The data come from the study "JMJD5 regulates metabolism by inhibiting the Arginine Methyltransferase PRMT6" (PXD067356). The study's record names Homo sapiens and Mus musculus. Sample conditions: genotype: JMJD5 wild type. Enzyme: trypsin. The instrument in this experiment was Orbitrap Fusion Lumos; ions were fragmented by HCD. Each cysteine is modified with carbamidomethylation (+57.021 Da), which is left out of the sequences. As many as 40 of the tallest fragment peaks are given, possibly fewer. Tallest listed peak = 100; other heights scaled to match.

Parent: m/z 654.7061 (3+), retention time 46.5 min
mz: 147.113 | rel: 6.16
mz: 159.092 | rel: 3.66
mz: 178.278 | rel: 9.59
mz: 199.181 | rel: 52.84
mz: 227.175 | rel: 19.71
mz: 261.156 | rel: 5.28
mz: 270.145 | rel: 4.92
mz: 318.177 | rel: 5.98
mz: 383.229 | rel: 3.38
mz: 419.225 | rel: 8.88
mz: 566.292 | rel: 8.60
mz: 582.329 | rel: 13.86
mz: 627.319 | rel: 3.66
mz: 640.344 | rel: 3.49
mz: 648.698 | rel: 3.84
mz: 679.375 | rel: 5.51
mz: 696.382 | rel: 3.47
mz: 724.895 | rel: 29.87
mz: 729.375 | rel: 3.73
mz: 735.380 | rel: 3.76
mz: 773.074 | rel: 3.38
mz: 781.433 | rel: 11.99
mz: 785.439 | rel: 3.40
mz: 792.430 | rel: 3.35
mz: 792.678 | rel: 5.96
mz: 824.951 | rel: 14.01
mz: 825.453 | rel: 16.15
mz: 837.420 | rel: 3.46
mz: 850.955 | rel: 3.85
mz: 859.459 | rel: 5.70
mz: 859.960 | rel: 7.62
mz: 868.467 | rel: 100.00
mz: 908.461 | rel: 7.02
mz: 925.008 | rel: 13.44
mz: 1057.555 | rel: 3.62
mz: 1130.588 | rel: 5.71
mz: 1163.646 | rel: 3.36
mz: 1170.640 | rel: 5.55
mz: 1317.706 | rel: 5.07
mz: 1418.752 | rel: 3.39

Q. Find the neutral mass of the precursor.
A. Applying (m/z − 1.00728) × 3 yields 1961.096 Da.

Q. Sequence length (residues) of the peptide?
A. 18 amino acid residues.

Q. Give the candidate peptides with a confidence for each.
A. LLSSLGIDTRNILFTGNK (very strong, 99%)

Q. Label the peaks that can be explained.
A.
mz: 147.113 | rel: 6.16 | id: y1
mz: 159.092 | rel: 3.66 | id: ?
mz: 178.278 | rel: 9.59 | id: ?
mz: 199.181 | rel: 52.84 | id: a2
mz: 227.175 | rel: 19.71 | id: b2
mz: 261.156 | rel: 5.28 | id: y2
mz: 270.145 | rel: 4.92 | id: ?
mz: 318.177 | rel: 5.98 | id: y3
mz: 383.229 | rel: 3.38 | id: b4-H2O
mz: 419.225 | rel: 8.88 | id: y4
mz: 566.292 | rel: 8.60 | id: y5
mz: 582.329 | rel: 13.86 | id: y10^2
mz: 627.319 | rel: 3.66 | id: ?
mz: 640.344 | rel: 3.49 | id: ?
mz: 648.698 | rel: 3.84 | id: precursor-H2O^3
mz: 679.375 | rel: 5.51 | id: y6
mz: 696.382 | rel: 3.47 | id: y12^2
mz: 724.895 | rel: 29.87 | id: y13^2
mz: 729.375 | rel: 3.73 | id: ?
mz: 735.380 | rel: 3.76 | id: ?
mz: 773.074 | rel: 3.38 | id: ?
mz: 781.433 | rel: 11.99 | id: y14^2
mz: 785.439 | rel: 3.40 | id: ?
mz: 792.430 | rel: 3.35 | id: ?
mz: 792.678 | rel: 5.96 | id: ?
mz: 824.951 | rel: 14.01 | id: y15^2
mz: 825.453 | rel: 16.15 | id: y15^2 M+1
mz: 837.420 | rel: 3.46 | id: ?
mz: 850.955 | rel: 3.85 | id: ?
mz: 859.459 | rel: 5.70 | id: y16-H2O^2
mz: 859.960 | rel: 7.62 | id: y16-NH3^2
mz: 868.467 | rel: 100.00 | id: y16^2
mz: 908.461 | rel: 7.02 | id: ?
mz: 925.008 | rel: 13.44 | id: y17^2
mz: 1057.555 | rel: 3.62 | id: ?
mz: 1130.588 | rel: 5.71 | id: ?
mz: 1163.646 | rel: 3.36 | id: y10
mz: 1170.640 | rel: 5.55 | id: b11
mz: 1317.706 | rel: 5.07 | id: ?
mz: 1418.752 | rel: 3.39 | id: ?

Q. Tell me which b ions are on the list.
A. b2 and b11.

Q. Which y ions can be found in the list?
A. y1, y2, y3, y4, y5, y6, y10, y12, y13, y14, y15, y16 and y17.

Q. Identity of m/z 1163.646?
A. For m/z 1163.646, the assignment is y10: the last 10 residues (TRNILFTGNK), charge 1+.